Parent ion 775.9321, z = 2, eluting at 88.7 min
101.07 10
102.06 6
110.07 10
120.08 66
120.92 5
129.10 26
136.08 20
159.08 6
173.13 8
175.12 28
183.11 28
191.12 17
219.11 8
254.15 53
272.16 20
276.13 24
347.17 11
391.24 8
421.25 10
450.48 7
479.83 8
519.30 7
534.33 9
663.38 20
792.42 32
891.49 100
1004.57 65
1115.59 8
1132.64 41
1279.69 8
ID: LSAFQIVEELFVR
Confidence: 0.99
Lower-ranked matches: nothing close
PTMs: none
Monoisotopic mass: 1549.8504 Da
Taxon: Homo sapiens
Precursor neutral mass: 1549.850 Da
Residues the ladder does not order: L1-A3, F11-V12
Labelled peaks:
mz,ion
891.49,y7
120.08,F immonium
1004.57,y8
254.15,b3-18
1132.64,y9
792.42,y6
183.11,b2-18
175.12,y1
276.13,internal FQ
272.16,b3
663.38,y5
191.12,internal AF-28
347.17,internal AFQ
421.25,y3
101.07,Q immonium
534.33,y4
1279.69,y10
1115.59,y9-17
219.11,internal AF
173.13,a2
102.06,E immonium
159.08,internal SA

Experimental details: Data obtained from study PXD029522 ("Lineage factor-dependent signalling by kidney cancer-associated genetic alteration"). Derived from Homo sapiens. Experimental condition: material: cells; health: clear cell renal cell carcinoma; treatment: anti-PAX8 pull-down. The enzyme used for digestion was trypsin. Instrument used: Q Exactive. Fragmentation used: HCD.